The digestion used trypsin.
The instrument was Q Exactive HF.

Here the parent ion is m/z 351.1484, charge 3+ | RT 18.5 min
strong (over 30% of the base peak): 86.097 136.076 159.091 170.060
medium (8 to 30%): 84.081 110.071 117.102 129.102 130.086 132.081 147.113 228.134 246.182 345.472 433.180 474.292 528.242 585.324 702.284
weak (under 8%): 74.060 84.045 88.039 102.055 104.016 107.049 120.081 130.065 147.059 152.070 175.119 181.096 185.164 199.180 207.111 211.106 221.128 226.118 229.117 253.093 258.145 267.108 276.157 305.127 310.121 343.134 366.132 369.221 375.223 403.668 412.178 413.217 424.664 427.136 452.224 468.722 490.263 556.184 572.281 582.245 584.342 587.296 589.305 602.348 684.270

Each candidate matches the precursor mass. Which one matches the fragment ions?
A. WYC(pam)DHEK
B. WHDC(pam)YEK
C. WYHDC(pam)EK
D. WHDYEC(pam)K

A
Matching the b and y ions to the spectrum gives 8 for A, 4 for B, 5 for C and 3 for D.

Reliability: 0.99
Annotated peaks: 74.060 [y1 2+] | 84.045 [E-H2O immonium] | 84.081 [K-NH3 immonium] | 88.039 [D immonium] | 102.055 [E immonium] | 110.071 [H immonium] | 129.102 [y1-H2O] | 130.086 [y1-NH3] | 136.076 [Y immonium] | 147.113 [y1] | 159.091 [W immonium] | 207.111 [y3 2+] | 258.145 [y2-H2O] | 276.157 [y2] | 343.134 [y5-NH3 2+] | 345.472 [p-NH3 3+] | 413.217 [y3] | 424.664 [y6-NH3 2+] | 433.180 [y6 2+] | 528.242 [y4] | 556.184 [int(C(pam)DHE)] | 684.270 [y5-H2O] | 702.284 [y5]